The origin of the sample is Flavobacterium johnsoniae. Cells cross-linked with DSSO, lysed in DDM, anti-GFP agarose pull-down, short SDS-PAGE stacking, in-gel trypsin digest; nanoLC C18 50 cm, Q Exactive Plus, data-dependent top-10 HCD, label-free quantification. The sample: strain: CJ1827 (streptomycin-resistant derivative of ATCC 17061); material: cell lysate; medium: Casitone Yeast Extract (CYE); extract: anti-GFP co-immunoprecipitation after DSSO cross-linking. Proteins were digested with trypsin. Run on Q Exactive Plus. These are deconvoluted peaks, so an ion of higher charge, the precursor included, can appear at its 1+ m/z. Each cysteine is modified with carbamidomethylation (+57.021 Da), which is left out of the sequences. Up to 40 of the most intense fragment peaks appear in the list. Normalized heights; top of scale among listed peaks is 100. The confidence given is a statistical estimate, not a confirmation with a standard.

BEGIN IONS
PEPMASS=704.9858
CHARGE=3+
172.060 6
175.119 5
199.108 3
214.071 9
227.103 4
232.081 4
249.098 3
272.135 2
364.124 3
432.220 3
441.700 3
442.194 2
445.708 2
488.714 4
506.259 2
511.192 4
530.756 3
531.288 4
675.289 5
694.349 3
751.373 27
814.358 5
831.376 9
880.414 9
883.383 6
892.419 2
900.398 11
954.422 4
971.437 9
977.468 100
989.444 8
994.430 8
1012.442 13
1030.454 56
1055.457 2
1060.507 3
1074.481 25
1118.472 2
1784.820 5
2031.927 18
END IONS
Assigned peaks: 175.119: y_1; 199.108: internal PE-28; 227.103: internal PE; 249.098: b_2-17; 364.124: b_3-17; 432.220: y_3; 511.192: b_4-17; 531.288: y_4; 675.289: b_5; 694.349: y_5; 751.373: y_6; 814.358: b_6-17; 831.376: b_6; 880.414: y_7; 900.398: b_7-18; 971.437: b_8-18; 977.468: y_8; 989.444: b_8; 1060.507: y_9-64; 1118.472: b_9-18
Candidates, best first:
  QHDFFK[Formyl]SAM[Oxidation]PEGYVQER (0.90)
Modifications: formylation on K6 and oxidation on M9
Molecular formula: C93H133N25O30S
Calculated mass: 2111.9371 Da
Explained intensity: 55%
From protein: Green fluorescent protein (GFP, P42212)
Residues: 80-96
Organism: Aequorea victoria
Measured neutral mass: 2111.936 Da
Residues the ladder does not order: Q1-F5, S7-A8, Q15-E16